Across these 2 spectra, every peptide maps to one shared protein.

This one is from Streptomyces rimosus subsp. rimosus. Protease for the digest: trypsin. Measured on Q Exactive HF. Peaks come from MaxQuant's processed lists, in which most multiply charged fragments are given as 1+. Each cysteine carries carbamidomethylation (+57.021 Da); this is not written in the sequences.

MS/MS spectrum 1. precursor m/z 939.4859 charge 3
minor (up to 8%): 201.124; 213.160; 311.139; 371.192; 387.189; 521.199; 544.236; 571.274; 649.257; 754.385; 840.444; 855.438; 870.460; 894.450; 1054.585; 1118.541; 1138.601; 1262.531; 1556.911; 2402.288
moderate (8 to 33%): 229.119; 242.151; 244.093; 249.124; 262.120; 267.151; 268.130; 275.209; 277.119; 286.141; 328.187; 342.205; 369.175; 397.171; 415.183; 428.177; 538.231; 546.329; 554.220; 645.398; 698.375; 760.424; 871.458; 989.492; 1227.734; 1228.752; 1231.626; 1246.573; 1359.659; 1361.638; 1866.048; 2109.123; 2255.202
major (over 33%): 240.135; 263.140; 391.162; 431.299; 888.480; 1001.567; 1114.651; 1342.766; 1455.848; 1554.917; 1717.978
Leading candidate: EGVEFFNEFYVLDLLLQDVDGVKK
Match confidence: 0.99
Identified fragments: 201.124 [int. VE-28], 213.160 [int. VL], 229.119 [int. VE], 242.151 [int. LQ], 244.093 [int. NE], 249.124 [int. EF-28], 262.120 [int. FN], 263.140 [int. YV], 268.130 [b_3-18], 275.209 [y_2], 277.119 [int. EF], 286.141 [b_3], 311.139 [int. FY], 328.187 [int. VLD], 342.205 [int. LDL], 371.192 [int. VDGV], 387.189 [a_4], 391.162 [int. FNE], 397.171 [b_4-18], 415.183 [b_4], 431.299 [y_4], 538.231 [int. EFFN], 546.329 [y_5], 645.398 [y_6], 760.424 [y_7], 871.458 [y_8-17], 888.480 [y_8], 1001.567 [y_9], 1114.651 [y_10], 1227.734 [y_11], 1262.531 [b_10], 1342.766 [y_12], 1455.848 [y_13], 1554.917 [y_14], 1717.978 [y_15], 2255.202 [y_19], 2402.288 [y_20]

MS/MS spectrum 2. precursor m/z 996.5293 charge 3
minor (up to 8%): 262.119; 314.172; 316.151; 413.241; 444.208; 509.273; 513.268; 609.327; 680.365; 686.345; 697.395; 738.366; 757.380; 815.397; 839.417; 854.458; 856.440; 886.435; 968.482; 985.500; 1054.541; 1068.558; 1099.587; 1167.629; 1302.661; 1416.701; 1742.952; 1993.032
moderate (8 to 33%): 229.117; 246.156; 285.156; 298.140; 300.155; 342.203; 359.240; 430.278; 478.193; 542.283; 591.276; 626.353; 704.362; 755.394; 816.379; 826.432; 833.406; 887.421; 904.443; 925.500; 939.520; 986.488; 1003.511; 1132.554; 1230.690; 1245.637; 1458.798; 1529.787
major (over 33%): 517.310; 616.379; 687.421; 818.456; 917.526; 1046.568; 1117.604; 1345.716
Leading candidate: FNTDLLEAVELGNLLDLAEVMAVSALAR
Match confidence: 0.99
Identified fragments: 229.117 [int. DL], 246.156 [y_2], 262.119 [b_2], 285.156 [int. LGN], 300.155 [int. EAV], 314.172 [int. LEA], 342.203 [int. DLL], 359.240 [y_3], 413.241 [int. LEAV], 430.278 [y_4], 444.208 [int. NTDL], 478.193 [b_4], 517.310 [y_5], 591.276 [b_5], 616.379 [y_6], 687.421 [y_7], 704.362 [b_6], 815.397 [b_7-18], 816.379 [b_7-17], 818.456 [y_8], 833.406 [b_7], 886.435 [b_8-18], 887.421 [b_8-17], 904.443 [b_8], 917.526 [y_9], 985.500 [b_9-18], 986.488 [b_9-17], 1003.511 [b_9], 1046.568 [y_10], 1099.587 [y_11-18], 1117.604 [y_11], 1132.554 [b_10], 1230.690 [y_12], 1245.637 [b_11], 1302.661 [b_12], 1345.716 [y_13], 1416.701 [b_13], 1458.798 [y_14], 1529.787 [b_14], 1742.952 [y_17]

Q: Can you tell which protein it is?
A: Succinate dehydrogenase flavoprotein subunit (sdhA2, A0ABY3Z053).

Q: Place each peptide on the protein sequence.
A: EGVEFFNEFYVLDLLLQDVDGVKK (153-176), FNTDLLEAVELGNLLDLAEVMAVSALAR (500-527).

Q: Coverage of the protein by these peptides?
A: That is 52 of 584 residues, so 9%.